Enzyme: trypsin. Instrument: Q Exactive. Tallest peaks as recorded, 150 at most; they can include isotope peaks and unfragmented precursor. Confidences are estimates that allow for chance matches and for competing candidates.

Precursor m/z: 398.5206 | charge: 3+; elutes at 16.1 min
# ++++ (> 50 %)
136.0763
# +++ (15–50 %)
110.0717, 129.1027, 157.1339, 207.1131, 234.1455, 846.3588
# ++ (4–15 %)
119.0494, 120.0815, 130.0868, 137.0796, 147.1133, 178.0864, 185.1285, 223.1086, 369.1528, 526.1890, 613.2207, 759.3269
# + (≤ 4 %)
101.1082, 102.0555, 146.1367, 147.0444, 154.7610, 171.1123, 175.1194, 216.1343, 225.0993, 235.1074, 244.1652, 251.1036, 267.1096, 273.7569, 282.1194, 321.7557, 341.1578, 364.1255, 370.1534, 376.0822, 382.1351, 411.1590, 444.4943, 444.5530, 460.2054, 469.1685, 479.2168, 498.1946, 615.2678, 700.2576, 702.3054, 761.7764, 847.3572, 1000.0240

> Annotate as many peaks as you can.
147.1133: y1+ +K
234.1455: y2+ +S
615.2678: y5+ +HED
702.3054: y6+ +S
759.3269: y7+ +G
846.3588: y8+ +S
185.1285: b2+ +LA
129.1027: y1-H2O+
130.0868: y1-NH3+
216.1343: y2-H2O+
460.2054: y4-H2O+
157.1339: a2+
207.1131: int(AY-CO)
223.1086: int(YS-CO)
225.0993: int(SH)
235.1074: int(AY)
251.1036: int(YS)
267.1096: int(HE)
282.1194: int(GSH)
364.1255: int(HED-H2O)
369.1528: int(SGSH)
382.1351: int(HED)
411.1590: int(GSHE)
469.1685: int(SHED)
101.1082: Imm-K
102.0555: Imm-E
110.0717: Imm-H
136.0763: Imm-Y
137.0796: Imm-Y isotope
370.1534: int(SGSH) isotope
847.3572: y8+ isotope

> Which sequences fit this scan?
LAYSGSHEDSK
ID confidence: very high

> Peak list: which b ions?
b2.

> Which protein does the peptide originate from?
Phosphoribosyltransferase domain-containing protein (HMPREF9195_00348, A0AA87TFJ7, Treponema medium), residues 123 to 133.

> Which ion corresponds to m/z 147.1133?
That's y1+ at m/z 147.1133, in other words the last residue (K), charge 1+.